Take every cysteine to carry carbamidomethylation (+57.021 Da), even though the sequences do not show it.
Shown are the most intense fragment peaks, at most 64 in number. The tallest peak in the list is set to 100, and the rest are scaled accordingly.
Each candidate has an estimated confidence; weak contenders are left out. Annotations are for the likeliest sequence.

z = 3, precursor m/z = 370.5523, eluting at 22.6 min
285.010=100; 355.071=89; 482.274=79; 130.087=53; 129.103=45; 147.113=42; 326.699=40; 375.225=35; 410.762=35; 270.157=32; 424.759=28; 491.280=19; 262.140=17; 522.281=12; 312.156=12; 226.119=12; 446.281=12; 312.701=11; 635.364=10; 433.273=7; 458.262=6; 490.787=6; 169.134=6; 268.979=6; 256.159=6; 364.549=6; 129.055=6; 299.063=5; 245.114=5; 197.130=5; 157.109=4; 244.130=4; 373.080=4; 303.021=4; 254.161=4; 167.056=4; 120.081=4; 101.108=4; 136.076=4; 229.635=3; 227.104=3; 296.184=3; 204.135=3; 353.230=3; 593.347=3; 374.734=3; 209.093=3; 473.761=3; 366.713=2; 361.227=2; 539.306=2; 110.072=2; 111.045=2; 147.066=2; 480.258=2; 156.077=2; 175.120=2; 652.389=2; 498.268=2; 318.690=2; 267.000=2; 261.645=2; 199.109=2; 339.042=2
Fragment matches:
- y1 +K, 147.11
- y2 +D, 262.14
- y4 +PV, 458.26
- y4^2, 229.64
- b2^2 +RR, 157.11
- b4 +PE, 539.31
- b4^2, 270.16
- b5 +I, 652.39
- b5^2, 326.70
- b6^2 +P, 375.23
- b7^2 +V, 424.76
- b8^2 +D, 482.27
- y1-H2O, 129.10
- y1-NH3, 130.09
- y2-H2O, 244.13
- y2-NH3, 245.11
- b2-NH3, 296.18
- b4-NH3, 522.28
- b4-NH3^2, 261.65
- b5-NH3, 635.36
- b6-NH3^2, 366.71
- b8-NH3^2, 473.76
- prec-H2O^3, 364.55
- int. PV-CO, 169.13
- int. PV, 197.13
- int. PE-CO, 199.11
- int. PE-H2O, 209.09
- int. PE, 227.10
- int. RP, 254.16
- int. PVD, 312.16
- Imm-K, 101.11
Assignment: RRPEIPVDK (0.99)
PTMs: none
Chemical formula: C48H84N16O14
Precursor mass error: -0.2 ppm
Explained intensity: 56%
Bond coverage: 6 of 8
Measured neutral mass: 1108.635 Da
Order taken from the database: P3-E4

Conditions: Taxonomy: Marchantia polymorpha. Peptides were generated by digestion with trypsin. MS2 spectra: HCD, acquired on Q Exactive.